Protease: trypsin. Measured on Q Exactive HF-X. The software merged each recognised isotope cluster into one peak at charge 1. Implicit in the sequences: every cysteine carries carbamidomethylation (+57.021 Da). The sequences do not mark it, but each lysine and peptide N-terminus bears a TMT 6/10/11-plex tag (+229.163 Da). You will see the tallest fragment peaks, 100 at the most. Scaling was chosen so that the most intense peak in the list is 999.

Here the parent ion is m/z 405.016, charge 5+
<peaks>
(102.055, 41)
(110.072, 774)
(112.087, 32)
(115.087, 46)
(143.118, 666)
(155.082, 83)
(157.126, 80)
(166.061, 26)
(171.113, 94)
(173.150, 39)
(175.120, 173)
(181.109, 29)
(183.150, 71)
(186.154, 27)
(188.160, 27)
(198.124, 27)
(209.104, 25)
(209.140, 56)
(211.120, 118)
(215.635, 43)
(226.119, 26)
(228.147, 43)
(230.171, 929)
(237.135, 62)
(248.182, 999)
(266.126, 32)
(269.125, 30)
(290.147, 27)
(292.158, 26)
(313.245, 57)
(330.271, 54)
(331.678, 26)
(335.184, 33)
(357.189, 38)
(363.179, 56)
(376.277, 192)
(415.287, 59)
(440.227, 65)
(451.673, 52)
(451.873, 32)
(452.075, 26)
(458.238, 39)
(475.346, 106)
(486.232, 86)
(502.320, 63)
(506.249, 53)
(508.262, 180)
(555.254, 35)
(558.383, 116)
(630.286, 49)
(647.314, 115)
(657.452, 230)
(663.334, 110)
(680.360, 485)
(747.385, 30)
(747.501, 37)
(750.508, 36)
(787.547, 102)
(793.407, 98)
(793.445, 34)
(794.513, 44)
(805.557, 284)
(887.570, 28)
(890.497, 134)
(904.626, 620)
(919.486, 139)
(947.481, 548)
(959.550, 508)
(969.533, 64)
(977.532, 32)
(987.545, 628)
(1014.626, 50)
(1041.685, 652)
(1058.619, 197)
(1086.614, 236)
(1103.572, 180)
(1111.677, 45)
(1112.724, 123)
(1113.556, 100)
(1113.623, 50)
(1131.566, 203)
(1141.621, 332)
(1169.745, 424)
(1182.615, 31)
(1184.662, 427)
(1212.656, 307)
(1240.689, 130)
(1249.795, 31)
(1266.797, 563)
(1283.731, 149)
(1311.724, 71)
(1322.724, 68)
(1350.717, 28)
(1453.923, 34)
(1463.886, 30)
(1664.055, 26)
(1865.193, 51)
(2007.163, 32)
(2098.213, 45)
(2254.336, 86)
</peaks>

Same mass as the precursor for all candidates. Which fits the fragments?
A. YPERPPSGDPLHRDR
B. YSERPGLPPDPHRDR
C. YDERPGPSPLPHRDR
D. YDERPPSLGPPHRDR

Select C (YDERPGPSPLPHRDR). Tally of matched b and y ions: 6 for A, 5 for B, 11 for C and 6 for D.

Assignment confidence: 0.99
Peak annotations: 102.055: immonium E, 110.072: immonium H, 112.087: immonium R-17, 175.120: y1, 230.171: cleaved tag, 290.147: y2, 292.158: y4^2, 331.678: y5-18^2, 508.262: b2, 663.334: y5-17, 680.360: y5, 793.407: b4, 793.445: y6, 890.497: y7, 919.486: a6, 947.481: b6, 977.532: y8, 1103.572: a8, 1113.556: b8-18, 1131.566: b8